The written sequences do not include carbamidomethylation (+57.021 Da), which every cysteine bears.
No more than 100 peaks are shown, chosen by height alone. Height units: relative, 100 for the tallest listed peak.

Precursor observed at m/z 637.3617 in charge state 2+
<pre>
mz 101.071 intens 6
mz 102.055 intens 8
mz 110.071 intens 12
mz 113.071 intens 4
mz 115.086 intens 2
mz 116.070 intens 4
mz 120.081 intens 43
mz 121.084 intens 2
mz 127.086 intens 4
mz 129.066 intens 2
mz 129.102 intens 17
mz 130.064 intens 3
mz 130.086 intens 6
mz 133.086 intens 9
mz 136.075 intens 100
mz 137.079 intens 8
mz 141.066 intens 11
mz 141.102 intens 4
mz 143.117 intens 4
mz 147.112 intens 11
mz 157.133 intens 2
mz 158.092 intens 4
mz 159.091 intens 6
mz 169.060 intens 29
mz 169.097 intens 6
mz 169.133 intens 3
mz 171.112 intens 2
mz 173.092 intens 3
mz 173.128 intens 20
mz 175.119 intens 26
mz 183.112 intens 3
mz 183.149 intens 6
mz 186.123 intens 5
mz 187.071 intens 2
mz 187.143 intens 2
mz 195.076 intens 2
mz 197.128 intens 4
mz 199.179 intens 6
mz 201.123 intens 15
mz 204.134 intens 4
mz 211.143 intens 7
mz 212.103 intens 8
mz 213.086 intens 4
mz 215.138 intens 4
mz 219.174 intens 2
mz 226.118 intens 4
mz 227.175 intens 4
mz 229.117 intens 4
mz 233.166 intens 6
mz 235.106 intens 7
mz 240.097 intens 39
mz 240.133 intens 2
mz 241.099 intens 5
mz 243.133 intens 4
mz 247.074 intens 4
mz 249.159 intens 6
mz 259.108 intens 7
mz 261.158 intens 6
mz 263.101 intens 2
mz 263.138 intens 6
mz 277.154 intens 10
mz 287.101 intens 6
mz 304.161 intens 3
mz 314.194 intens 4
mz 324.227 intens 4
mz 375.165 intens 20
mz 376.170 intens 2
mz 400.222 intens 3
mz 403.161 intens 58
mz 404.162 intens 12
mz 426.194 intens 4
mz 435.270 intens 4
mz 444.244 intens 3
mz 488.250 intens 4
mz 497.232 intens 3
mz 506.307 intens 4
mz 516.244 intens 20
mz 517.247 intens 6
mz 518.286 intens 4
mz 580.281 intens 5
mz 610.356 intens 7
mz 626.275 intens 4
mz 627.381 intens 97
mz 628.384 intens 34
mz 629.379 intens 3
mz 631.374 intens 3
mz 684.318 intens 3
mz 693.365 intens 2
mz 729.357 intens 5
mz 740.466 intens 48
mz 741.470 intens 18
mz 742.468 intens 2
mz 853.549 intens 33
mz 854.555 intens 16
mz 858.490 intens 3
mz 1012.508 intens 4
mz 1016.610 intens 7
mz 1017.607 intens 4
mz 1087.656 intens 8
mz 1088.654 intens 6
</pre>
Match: (+42.01)-SGAYLIPLLER, probability 99%
Formula: C59H96N14O17; Intensity explained: 66%; Backbone bonds with an ion: 7 of 10; From protein: Probable ATP-dependent RNA helicase DDX6 (DDX6, P26196); Residues: 147-157; Residues the ladder does not order: S1-G2, P7-L9
Peaks accounted for: 136.08 = immonium Y; 627.38 = y5; 403.16 = b4-H2O; 740.47 = y6; 240.10 = b3-H2O; 628.38 = y5 iso1; 853.55 = y7; 169.06 = b2-H2O; 175.12 = y1; 516.24 = b5-H2O; 741.47 = y6 iso1; 854.56 = y7 iso1; 404.16 = b4-H2O iso1; 277.15 = internal YL; 1087.66 = y9; 137.08 = immonium Y iso1; 102.06 = a1; 1016.61 = y8; 610.36 = y5-NH3; 235.11 = internal AY; 211.14 = internal IP; 101.07 = internal GA-CO; 1088.65 = y9 iso1; 183.15 = internal IP-CO; 517.25 = b5-H2O iso1; 199.18 = internal LI-CO; 249.16 = internal YL-CO; 241.10 = b3-H2O iso1; 243.13 = internal LE; 324.23 = internal LIP; 314.19 = y5^2; 227.18 = internal LI; 1017.61 = y8 iso1; 215.14 = internal LE-CO; 158.09 = y1-NH3; 304.16 = y2; 400.22 = y3-NH3; 187.07 = b2; 742.47 = y6 iso2; 129.07 = internal GA

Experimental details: organism=Homo sapiens. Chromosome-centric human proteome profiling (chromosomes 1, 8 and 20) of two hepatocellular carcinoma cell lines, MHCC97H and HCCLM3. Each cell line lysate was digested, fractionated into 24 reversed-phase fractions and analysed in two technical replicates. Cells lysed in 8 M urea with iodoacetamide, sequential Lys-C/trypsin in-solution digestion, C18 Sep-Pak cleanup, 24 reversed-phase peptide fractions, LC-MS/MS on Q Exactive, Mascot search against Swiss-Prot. Sample details: run type: fraction series; strain: MHCC97H; material: cells; health: hepatocellular carcinoma; method: Q Exactive, data-dependent LC-MS/MS. Peptide fragmentation: HCD.